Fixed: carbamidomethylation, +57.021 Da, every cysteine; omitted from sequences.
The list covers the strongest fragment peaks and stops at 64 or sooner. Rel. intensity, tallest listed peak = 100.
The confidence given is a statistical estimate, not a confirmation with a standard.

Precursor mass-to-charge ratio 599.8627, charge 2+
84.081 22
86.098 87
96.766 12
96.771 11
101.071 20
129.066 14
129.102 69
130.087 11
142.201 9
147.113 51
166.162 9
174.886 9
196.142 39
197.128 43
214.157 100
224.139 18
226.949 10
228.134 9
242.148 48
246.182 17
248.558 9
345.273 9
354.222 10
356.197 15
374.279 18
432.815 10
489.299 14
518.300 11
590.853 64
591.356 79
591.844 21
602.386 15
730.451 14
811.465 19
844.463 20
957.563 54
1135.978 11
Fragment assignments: y1 +K at 147.113 | y2 +V at 246.182 | y3 +K at 374.279 | y4 +D at 489.299 | y5 +I at 602.386 | y6 +Q at 730.451 | y8 +LN at 957.563 | b2 +QI at 242.148 | y1-H2O at 129.102 | y1-NH3 at 130.087 | b2-H2O at 224.139 | b9-NH3^2+ at 518.300 | a1 at 101.071 | a2 at 214.157 | p-H2O^2+ at 590.853 | p-NH3^2+ at 591.356 | int LN at 228.134 | imm K-NH3 at 84.081 | imm L/I at 86.098
Top hit: QILNQIDKVK
Confidence in the match: 99%
Elemental formula: C53H95N15O16; Calculated monoisotopic mass: 1197.7081 Da; Matched intensity: 72%; Source protein: Alpha-2-HS-glycoprotein (Ahsg, P24090)

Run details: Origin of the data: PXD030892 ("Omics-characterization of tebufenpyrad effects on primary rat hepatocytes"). Organism(s): Rattus norvegicus. Recorded for this sample: treatment: vehicle (DMSO); dose: 0 µM (1% DMSO); time: 24 h. Proteolysis: trypsin. Run on Q Exactive.